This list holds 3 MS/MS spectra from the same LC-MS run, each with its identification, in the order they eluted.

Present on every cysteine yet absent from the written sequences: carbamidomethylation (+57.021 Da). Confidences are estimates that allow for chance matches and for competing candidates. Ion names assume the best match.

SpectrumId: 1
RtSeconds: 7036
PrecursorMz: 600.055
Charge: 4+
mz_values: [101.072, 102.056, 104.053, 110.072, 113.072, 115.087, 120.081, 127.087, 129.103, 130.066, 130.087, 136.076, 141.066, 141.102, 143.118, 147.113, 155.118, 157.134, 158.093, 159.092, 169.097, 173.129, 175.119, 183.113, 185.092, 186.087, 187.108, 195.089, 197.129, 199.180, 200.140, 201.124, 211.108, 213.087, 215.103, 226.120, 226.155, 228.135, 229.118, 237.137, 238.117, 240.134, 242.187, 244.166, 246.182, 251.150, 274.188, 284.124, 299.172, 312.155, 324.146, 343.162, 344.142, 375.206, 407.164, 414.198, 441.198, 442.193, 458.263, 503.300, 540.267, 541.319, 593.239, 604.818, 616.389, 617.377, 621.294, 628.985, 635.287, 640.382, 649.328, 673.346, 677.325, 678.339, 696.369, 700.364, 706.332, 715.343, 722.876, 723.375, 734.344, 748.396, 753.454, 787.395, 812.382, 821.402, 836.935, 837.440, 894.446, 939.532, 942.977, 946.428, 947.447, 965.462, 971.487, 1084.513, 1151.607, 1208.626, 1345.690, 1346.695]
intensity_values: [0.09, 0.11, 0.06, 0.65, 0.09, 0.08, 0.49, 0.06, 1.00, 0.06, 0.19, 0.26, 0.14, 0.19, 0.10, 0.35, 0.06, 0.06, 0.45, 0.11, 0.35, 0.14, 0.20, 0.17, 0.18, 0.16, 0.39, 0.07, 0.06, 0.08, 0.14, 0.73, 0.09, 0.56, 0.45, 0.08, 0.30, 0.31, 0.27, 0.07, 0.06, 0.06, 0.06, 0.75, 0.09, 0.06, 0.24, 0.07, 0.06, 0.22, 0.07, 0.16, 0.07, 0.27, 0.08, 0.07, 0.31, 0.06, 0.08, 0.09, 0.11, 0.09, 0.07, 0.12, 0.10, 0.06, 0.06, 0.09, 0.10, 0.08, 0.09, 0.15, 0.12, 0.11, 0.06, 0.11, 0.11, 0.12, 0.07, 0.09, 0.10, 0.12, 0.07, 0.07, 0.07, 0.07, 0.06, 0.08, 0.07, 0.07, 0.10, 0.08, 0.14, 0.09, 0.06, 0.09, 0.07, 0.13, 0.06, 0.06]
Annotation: y1 = 147.113 | y2 = 244.166 | y3 = 375.206 | y4 = 503.300 | y5 = 616.389 | y6 = 753.454 | y7 = 939.532 | y9 = 1151.607 | y10 = 1208.626 | y10++ = 604.818 | y11 = 1345.690 | y11++ = 673.346 | y12++ = 722.876 | y13++ = 787.395 | y14++ = 836.935 | y15++ = 894.446 | y16++ = 942.977 | y16+++ = 628.985 | b2 = 215.103 | y1-H2O = 129.103 | y1-NH3 = 130.087 | y2-H2O = 226.155 | a2 = 187.108 | internal-APD = 284.124 | internal-INA = 299.172 | internal-PDV = 312.155 | internal-DIN = 343.162 | internal-DINA = 414.198 | internal-PDVE = 441.198 | internal-PDVEV = 540.267 | internal-PDVEVH = 677.325 | immonium E = 102.056 | immonium M = 104.053 | immonium H = 110.072 | immonium W = 159.092 | y12++ 13C = 723.375 | y14++ 13C = 837.440 | y11 13C = 1346.695
Shortlist:
- VDINAPDVEVHGPDWHLKMPK	0.99

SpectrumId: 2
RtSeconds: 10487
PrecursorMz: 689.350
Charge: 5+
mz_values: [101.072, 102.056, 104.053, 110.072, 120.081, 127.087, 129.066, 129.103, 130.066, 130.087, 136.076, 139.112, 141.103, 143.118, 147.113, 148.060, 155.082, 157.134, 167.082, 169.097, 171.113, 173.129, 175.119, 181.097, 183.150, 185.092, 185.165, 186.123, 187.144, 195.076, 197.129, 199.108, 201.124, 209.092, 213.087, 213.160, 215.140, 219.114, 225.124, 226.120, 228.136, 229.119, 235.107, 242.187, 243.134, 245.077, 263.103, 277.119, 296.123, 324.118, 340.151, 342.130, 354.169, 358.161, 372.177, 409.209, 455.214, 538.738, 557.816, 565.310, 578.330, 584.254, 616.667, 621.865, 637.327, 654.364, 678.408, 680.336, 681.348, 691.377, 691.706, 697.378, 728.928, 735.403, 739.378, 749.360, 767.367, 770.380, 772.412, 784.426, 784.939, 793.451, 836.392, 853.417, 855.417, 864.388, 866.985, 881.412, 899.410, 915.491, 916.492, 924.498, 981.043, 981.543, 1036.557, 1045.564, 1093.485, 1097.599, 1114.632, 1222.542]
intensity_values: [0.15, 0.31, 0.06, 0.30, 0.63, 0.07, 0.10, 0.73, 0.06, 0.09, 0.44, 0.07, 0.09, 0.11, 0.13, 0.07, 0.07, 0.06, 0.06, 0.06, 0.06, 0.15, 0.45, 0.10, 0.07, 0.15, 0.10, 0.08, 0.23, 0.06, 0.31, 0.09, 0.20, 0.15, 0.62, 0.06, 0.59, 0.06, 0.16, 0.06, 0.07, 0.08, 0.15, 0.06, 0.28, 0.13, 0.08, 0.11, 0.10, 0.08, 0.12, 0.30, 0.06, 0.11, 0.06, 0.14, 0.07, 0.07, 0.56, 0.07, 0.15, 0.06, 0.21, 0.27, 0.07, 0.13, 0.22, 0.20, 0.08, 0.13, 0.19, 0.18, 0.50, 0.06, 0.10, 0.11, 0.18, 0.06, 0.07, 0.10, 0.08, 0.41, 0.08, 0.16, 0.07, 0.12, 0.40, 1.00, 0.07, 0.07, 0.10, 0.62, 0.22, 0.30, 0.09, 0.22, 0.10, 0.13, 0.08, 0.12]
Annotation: y1 = 175.119 | y9 = 1114.632 | y9++ = 557.816 | y10++ = 621.865 | y11++ = 678.408 | y12++ = 728.928 | y13++ = 793.451 | y14++ = 866.985 | y14+++ = 578.330 | y15++ = 924.498 | y15+++ = 616.667 | y16++ = 981.043 | y16+++ = 654.364 | y17++ = 1045.564 | y17+++ = 697.378 | y9-NH3 = 1097.599 | y13-NH3++ = 784.939 | y15-H2O++ = 915.491 | y17-H2O++ = 1036.557 | b2-H2O = 209.092 | b3-H2O = 296.123 | b4-H2O = 409.209 | b5-H2O = 565.310 | b6-H2O = 680.336 | b7-H2O = 767.367 | b8-H2O = 881.412 | b10-H2O = 1093.485 | b11-H2O = 1222.542 | a1 = 102.056 | a2 = 199.108 | internal-PS-H2O = 167.082 | internal-SL-CO = 173.129 | internal-PS = 185.092 | internal-TL-CO = 187.144 | internal-TL-H2O = 197.129 | internal-SL = 201.124 | internal-PD = 213.087 | internal-TL = 215.140 | internal-EI-H2O = 225.124 | internal-ID = 229.119 | internal-DF-CO = 235.107 | internal-LK = 242.187 | internal-EI = 243.134 | internal-DE = 245.077 | internal-DF = 263.103 | internal-FE = 277.119 | internal-PDE-H2O = 324.118 | internal-DEI-H2O = 340.151 | internal-PDE = 342.130 | internal-EIE-H2O = 354.169 | internal-DEI = 358.161 | internal-EIE = 372.177 | internal-PDEI = 455.214 | internal-PDEIE = 584.254 | immonium F = 120.081 | y16++ 13C = 981.543
Shortlist:
- EPSLRDSNPDEIEIDFETLKPTTLRELER	0.90

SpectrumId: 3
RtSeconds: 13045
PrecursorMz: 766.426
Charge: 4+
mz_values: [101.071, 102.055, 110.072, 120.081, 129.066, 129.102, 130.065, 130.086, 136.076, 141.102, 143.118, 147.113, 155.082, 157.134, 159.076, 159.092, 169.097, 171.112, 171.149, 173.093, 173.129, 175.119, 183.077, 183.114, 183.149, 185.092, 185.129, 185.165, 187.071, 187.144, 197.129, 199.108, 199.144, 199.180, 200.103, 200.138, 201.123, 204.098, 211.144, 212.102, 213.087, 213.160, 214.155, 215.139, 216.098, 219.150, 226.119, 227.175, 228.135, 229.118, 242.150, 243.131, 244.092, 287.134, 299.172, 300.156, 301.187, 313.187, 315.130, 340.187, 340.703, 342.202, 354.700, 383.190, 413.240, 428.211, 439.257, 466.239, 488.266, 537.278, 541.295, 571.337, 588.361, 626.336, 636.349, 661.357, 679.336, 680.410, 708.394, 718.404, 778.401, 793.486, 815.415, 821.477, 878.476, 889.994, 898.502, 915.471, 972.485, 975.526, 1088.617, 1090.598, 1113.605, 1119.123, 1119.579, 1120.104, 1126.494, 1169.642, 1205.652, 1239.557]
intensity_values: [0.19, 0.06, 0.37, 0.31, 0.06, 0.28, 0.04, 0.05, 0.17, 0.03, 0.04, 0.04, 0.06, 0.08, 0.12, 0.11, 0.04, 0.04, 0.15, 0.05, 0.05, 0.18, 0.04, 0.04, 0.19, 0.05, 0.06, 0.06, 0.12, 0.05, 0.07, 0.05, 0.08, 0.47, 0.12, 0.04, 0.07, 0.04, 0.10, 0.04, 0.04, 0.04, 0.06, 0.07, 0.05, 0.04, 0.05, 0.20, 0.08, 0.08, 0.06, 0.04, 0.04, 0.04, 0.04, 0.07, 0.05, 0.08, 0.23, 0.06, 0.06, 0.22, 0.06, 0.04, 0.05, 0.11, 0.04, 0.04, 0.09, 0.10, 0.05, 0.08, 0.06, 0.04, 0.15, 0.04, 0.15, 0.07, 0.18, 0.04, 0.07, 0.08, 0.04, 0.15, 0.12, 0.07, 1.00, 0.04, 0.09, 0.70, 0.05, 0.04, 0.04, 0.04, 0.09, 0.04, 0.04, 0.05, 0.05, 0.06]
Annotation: y1 = 175.119 | y3 = 466.239 | y4 = 537.278 | y5 = 636.349 | y7 = 878.476 | y8 = 975.526 | y8++ = 488.266 | y9 = 1088.617 | y15++ = 898.502 | y18+++ = 708.394 | y19++ = 1090.598 | y20++ = 1119.123 | y21++ = 1169.642 | b2 = 227.175 | b3 = 342.202 | b4 = 413.240 | b5 = 541.295 | y15-NH3++ = 889.994 | b23-NH3++ = 1205.652 | a2 = 199.180 | internal-GI-CO = 143.118 | internal-AT-H2O = 155.082 | internal-LA-CO = 157.134 | internal-TG = 159.076 | internal-GI = 171.112 | internal-AT = 173.093 | internal-LP-CO = 183.149 | internal-DP-CO = 185.092 | internal-LA = 185.129 | internal-IV-CO = 185.165 | internal-DA = 187.071 | internal-AQ = 200.103 | internal-LD-CO = 201.123 | internal-LP = 211.144 | internal-DP = 213.087 | internal-IV = 213.160 | internal-QL-CO = 214.155 | internal-TGG = 216.098 | internal-GGI = 228.135 | internal-LD = 229.118 | internal-QL = 242.150 | internal-ATGG = 287.134 | internal-LDA = 300.156 | internal-AQL = 313.187 | internal-DAQ = 315.130 | internal-PLE = 340.187 | internal-LDAQ = 428.211 | internal-PLEV = 439.257 | internal-PRLGF = 571.337 | immonium Q = 101.071 | immonium E = 102.055 | immonium H = 110.072 | immonium F = 120.081 | immonium Y = 136.076
Shortlist:
- LLDAQLATGGIVDPRLGFHLPLEVAYQR	0.99

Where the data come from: In terms of species, the sample is from Homo sapiens. The sample: material: peripheral blood mononuclear cells; treatment: inflammatory stimulation; extract: nuclear proteins; method: Q Exactive LC-MS/MS. Digestion of the proteins employed trypsin. Fragmentation type: HCD.